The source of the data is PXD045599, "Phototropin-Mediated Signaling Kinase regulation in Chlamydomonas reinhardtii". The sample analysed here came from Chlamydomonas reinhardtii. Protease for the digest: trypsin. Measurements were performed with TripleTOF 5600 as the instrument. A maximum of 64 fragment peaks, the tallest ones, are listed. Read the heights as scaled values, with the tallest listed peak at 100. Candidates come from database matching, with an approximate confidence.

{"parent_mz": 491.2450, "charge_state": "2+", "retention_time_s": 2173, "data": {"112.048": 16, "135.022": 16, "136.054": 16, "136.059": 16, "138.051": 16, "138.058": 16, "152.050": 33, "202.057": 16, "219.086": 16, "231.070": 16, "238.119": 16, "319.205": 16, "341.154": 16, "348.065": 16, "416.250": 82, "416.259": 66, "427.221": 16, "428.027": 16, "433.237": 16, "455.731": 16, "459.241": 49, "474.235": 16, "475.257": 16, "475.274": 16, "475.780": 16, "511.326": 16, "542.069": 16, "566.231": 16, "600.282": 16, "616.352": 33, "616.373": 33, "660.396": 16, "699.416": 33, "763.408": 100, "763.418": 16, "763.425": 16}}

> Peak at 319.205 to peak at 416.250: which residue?
A residue mass of 97.053, that of proline (P), matches the observed gap of 97.045.

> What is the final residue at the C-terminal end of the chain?
Lysine (K).

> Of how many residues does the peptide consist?
It contains 9 residues.

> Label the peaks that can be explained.
319.205: y3 | 416.250: y4 | 455.731: y8(2+) | 511.326: y5-18 | 566.231: b5 | 616.373: y6 | 763.408: y7

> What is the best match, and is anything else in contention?
AM[+15.9949]M[+15.9949]SLPATK [confident, 98%]

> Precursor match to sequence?
Theory gives m/z 491.2408; the error is then +8.5 ppm.

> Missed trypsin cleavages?
Count: 0.

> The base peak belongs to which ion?
The ion y7 gives the peak at m/z 763.408; it corresponds to the last 7 residues (MSLPATK), charge 1+.